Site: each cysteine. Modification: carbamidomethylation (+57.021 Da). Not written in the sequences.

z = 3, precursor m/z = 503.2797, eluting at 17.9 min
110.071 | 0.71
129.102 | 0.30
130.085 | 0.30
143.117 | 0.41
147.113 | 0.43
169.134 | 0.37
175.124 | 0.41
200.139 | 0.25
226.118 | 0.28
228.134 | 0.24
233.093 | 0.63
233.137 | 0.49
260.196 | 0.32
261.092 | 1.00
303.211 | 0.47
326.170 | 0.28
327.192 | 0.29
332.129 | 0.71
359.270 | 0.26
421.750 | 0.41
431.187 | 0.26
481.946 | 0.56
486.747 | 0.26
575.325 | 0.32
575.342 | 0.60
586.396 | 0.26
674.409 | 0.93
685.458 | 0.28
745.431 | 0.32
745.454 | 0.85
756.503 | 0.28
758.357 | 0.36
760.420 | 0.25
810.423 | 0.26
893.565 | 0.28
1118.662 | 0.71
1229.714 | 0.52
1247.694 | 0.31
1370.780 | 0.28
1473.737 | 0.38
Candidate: M[Oxidation]IEPQHAVNIVLK
Confidence: 99%
Other possibilities: none found
Modified residues: oxidation on M1
Calculated monoisotopic mass: 1506.8228 Da
Share of listed intensity explained: 31%
Cleavages seen: 9 of 12
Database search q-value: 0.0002
Precursor neutral mass: 1506.817 Da
Assignments:
immonium H 110.071
y1-H2O 129.102
y1-NH3 130.085
y1 147.113
y2 260.196
b3-CH4SO 326.170
y3 359.270
y5 586.396
y6 685.458
y7 756.503
y8 893.565
y10 1118.662
y11-H2O 1229.714
y11 1247.694

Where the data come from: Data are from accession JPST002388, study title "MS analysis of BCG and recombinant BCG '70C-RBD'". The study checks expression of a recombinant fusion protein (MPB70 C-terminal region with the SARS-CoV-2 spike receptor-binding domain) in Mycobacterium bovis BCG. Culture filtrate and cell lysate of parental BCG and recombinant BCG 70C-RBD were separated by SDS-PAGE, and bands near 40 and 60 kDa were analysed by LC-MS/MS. Sample conditions: organism: Mycobacterium bovis BCG; medium: Sauton medium; extract: SDS-PAGE gel band, in-gel trypsin digest. Digestion protease: trypsin. Acquisition instrument: TripleTOF 5600.